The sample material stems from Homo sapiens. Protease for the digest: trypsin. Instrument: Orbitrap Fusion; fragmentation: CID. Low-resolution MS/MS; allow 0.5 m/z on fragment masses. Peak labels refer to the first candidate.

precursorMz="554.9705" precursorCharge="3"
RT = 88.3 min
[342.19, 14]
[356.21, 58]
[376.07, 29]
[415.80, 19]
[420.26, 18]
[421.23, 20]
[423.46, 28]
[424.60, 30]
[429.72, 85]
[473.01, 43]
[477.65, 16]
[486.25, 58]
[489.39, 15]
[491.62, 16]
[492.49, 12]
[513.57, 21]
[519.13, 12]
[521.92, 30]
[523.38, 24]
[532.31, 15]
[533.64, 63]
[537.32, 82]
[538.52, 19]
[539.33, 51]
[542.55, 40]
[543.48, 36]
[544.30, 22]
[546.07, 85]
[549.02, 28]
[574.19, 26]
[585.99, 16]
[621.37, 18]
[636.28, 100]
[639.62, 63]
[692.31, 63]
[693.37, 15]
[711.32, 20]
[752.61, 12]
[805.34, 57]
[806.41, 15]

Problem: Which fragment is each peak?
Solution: b4(2+) = 356.21; b5(2+) = 429.72; b6(2+) = 486.25; b7(2+) = 521.92; parent-H2O(3+) = 549.02; b3 = 574.19; y4 = 621.37; y5 = 692.31; y5 isotope = 693.37; b4 = 711.32; y6 = 805.34; y6 isotope = 806.41

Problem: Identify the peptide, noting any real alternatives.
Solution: [TMT6plex]-MVNHFIAEFK[Acetyl]R
Posterior probability: 95%

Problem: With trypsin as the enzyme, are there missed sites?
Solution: The peptide contains none.